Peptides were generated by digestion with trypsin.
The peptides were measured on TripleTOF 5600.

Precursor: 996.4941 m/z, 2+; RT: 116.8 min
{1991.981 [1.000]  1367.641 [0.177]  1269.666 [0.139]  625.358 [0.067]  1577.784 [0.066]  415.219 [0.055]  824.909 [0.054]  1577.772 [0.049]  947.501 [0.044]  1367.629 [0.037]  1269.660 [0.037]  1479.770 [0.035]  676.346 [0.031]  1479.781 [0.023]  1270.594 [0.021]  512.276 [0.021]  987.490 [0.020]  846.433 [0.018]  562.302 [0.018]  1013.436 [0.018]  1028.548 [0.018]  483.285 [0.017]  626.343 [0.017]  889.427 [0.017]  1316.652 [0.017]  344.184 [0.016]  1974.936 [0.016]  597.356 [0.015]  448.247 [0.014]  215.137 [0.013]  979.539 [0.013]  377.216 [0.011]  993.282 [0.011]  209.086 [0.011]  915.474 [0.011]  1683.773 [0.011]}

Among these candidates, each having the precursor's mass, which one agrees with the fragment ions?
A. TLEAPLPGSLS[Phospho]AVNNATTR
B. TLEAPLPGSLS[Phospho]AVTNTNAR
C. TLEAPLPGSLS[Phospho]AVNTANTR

TLEAPLPGSLS[Phospho]AVNNATTR (A). Match counts for b and y ions: 18 for A, 15 for B and 16 for C.

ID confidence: 99%
Ion assignments:
y3	377.22
y4	448.25
y5	562.30
y6	676.35
y8	846.43
y9	1013.44
y12	1270.59
y13	1367.63
y15	1577.77
y16++	824.91
y17++	889.43
b2	215.14
b3	344.18
b4	415.22
b5	512.28
b6	625.36
b10	979.54
b13	1316.65
y9-H3PO4	915.47
y10-H3PO4	1028.55
y13-H3PO4	1269.66
y15-H3PO4	1479.78
precursor-H3PO4++	947.50
precursor-H2O++	987.49
precursor	1991.98